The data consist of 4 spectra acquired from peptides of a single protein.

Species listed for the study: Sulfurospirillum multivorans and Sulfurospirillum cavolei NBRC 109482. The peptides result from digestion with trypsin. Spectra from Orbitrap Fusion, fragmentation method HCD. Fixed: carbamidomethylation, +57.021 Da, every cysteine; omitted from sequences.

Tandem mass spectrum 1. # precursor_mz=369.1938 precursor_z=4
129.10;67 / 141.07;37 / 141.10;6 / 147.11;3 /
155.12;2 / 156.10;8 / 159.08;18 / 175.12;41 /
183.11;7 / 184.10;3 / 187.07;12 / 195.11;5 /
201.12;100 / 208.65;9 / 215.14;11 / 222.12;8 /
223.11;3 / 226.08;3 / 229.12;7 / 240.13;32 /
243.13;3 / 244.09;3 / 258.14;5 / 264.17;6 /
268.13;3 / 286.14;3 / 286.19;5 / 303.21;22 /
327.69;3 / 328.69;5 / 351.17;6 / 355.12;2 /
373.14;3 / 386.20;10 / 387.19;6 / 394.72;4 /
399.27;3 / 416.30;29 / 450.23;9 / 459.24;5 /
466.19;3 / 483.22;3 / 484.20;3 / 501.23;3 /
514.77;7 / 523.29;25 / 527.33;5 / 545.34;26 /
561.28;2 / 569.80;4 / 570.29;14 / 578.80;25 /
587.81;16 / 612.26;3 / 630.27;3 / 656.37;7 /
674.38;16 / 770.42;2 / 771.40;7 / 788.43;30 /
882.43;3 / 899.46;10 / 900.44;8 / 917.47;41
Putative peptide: ADIEKENEELKR
P(correct): 99%
Peaks accounted for:
- a2, 159.08
- y1, 175.12
- b2, 187.07
- internal-DI-CO, 201.12
- y3++, 208.65
- internal-IE-CO, 215.14
- internal-EN-H2O, 226.08
- internal-DI, 229.12
- internal-EK-H2O, 240.13
- internal-IE, 243.13
- internal-EN, 244.09
- internal-EK, 258.14
- y4-H2O++, 264.17
- y2-NH3, 286.19
- y2, 303.21
- y5-H2O++, 328.69
- internal-ENE-H2O, 355.12
- internal-ENE, 373.14
- y6-NH3++, 386.20
- internal-EKE, 387.19
- y6++, 394.72
- y3-NH3, 399.27
- y3, 416.30
- y7-H2O++, 450.23
- y7++, 459.24
- internal-EKEN, 501.23
- y8-NH3++, 514.77
- y8++, 523.29
- y4-H2O, 527.33
- y4, 545.34
- y9-H2O++, 578.80
- y9++, 587.81
- y5-H2O, 656.37
- y5, 674.38
- y6-H2O, 770.42
- y6-NH3, 771.40
- y6, 788.43
- y7-H2O, 899.46
- y7-NH3, 900.44
- y7, 917.47

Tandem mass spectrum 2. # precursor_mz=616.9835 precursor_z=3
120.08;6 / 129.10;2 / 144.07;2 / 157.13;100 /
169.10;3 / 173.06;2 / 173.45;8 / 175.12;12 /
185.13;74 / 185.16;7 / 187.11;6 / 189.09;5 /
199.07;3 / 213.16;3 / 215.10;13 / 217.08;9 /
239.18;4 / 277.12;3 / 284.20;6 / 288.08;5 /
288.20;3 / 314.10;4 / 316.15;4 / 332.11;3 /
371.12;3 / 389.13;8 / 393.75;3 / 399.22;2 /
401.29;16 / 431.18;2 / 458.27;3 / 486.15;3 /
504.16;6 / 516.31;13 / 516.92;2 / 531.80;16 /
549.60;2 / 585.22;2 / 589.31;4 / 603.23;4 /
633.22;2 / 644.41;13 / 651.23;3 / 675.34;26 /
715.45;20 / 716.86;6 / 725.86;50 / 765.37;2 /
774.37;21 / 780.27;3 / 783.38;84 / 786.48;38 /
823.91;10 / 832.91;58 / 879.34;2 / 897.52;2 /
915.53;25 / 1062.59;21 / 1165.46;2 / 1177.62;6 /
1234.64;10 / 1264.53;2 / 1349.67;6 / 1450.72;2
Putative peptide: ALVDTDGDFEAAKDLLR
P(correct): 99%
Peaks accounted for:
- immonium F, 120.08
- a2, 157.13
- internal-DG, 173.06
- y1, 175.12
- b2, 185.13
- internal-LV-CO, 185.16
- internal-VD-CO, 187.11
- internal-DT-CO, 189.09
- internal-DT-H2O, 199.07
- internal-LV, 213.16
- internal-VD, 215.10
- internal-DT, 217.08
- internal-FE, 277.12
- b3, 284.20
- internal-DGD, 288.08
- y2, 288.20
- internal-DTD-H2O, 314.10
- internal-VDT, 316.15
- internal-DTD, 332.11
- internal-DTDG, 389.13
- y7++, 393.75
- b4, 399.22
- y3, 401.29
- internal-VDTD, 431.18
- y8++, 458.27
- y4, 516.31
- y9++, 531.80
- y10++, 589.31
- y5, 644.41
- y12++, 675.34
- y6, 715.45
- y13-H2O++, 716.86
- y13++, 725.86
- y14-H2O++, 774.37
- y14++, 783.38
- y7, 786.48
- y15-H2O++, 823.91
- y15++, 832.91
- y8-H2O, 897.52
- y8, 915.53
- y9, 1062.59
- y10, 1177.62
- y11, 1234.64
- y12, 1349.67
- y13, 1450.72

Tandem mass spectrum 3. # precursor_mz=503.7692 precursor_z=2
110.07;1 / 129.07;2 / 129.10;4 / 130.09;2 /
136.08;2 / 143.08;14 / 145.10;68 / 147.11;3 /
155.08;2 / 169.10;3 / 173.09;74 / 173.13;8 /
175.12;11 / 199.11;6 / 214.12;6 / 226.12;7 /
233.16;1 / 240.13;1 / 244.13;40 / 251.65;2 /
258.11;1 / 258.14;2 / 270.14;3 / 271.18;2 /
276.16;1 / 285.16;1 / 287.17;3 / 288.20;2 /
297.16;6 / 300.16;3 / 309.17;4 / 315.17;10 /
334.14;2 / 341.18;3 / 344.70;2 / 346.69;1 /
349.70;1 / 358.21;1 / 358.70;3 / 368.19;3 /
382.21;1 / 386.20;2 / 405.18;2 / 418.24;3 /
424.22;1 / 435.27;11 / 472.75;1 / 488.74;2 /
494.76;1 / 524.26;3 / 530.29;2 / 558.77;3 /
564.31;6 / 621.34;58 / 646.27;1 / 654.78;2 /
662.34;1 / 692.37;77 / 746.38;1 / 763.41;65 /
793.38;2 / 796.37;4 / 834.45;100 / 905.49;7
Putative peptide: TAAAAGEFIR
P(correct): 99%
Peaks accounted for:
- internal-AG, 129.07
- internal-AA, 143.08
- a2, 145.10
- b2-H2O, 155.08
- b2, 173.09
- y1, 175.12
- internal-AAA, 214.12
- b3-H2O, 226.12
- b3, 244.13
- internal-AGE, 258.11
- y2-NH3, 271.18
- internal-AAAA, 285.16
- a4, 287.17
- y2, 288.20
- b4-H2O, 297.16
- b4, 315.17
- internal-GEF, 334.14
- y6++, 346.69
- a5, 358.21
- b5-H2O, 368.19
- y7++, 382.21
- b5, 386.20
- internal-AGEF, 405.18
- y3-NH3, 418.24
- y3, 435.27
- parent-H2O++, 494.76
- y4, 564.31
- y5, 621.34
- y6, 692.37
- y7-NH3, 746.38
- y7, 763.41
- y8, 834.45
- y9, 905.49

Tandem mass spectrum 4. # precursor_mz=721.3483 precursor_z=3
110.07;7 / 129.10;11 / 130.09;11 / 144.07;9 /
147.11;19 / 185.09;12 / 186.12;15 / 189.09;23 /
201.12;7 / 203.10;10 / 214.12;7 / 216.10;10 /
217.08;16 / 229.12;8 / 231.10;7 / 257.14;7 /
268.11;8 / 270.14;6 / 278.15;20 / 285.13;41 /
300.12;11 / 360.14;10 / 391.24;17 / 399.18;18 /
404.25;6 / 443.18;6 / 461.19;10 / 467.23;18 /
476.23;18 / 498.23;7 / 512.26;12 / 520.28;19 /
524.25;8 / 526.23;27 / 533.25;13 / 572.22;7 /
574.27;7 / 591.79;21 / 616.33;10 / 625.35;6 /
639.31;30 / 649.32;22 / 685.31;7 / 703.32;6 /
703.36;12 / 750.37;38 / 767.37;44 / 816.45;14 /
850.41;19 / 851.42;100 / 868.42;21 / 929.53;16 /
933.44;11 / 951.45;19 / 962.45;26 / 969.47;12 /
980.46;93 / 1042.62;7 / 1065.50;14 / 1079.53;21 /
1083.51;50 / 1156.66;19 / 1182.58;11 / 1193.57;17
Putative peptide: DTTAHIQTTNVETTEELMK
P(correct): 99%
Peaks accounted for:
- immonium H, 110.07
- y1-H2O, 129.10
- y1-NH3, 130.09
- y1, 147.11
- internal-TT-H2O, 185.09
- internal-NV-CO, 186.12
- a2, 189.09
- internal-VE-CO, 201.12
- internal-TT, 203.10
- internal-NV, 214.12
- internal-TN, 216.10
- b2, 217.08
- internal-VE, 229.12
- internal-ET, 231.10
- y2, 278.15
- b3-H2O, 300.12
- internal-TEE, 360.14
- y3, 391.24
- internal-ETTE, 461.19
- b9-H2O++, 476.23
- a5, 498.23
- y4, 520.28
- b5, 526.23
- b10-H2O++, 533.25
- b11++, 591.79
- b6, 639.31
- y5, 649.32
- y6, 750.37
- b7, 767.37
- b8-H2O, 850.41
- y7, 851.42
- b8, 868.42
- b9-H2O, 951.45
- y8-H2O, 962.45
- b9, 969.47
- y8, 980.46
- b10-H2O, 1065.50
- y9, 1079.53
- b10, 1083.51
- b11, 1182.58
- y10, 1193.57
Probable second peptide in the scan: FHNIILSPDVSAK [z=2] - b2 285.13, b3 399.18, y4 404.25, b4 512.26, y6 616.33, b5 625.35, y7 703.36, y8 816.45, y9 929.53, y10 1042.62, y11 1156.66

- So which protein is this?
  Elongation factor Ts (tsf, A0AA86DXB7, Sulfurospirillum multivorans).

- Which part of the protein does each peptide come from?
  ALVDTDGDFEAAKDLLR (26-42), DTTAHIQTTNVETTEELMK (97-115), TAAAAGEFIR (177-186), ADIEKENEELKR (219-230).

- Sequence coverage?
  Coverage = 58/355 residues = 16%.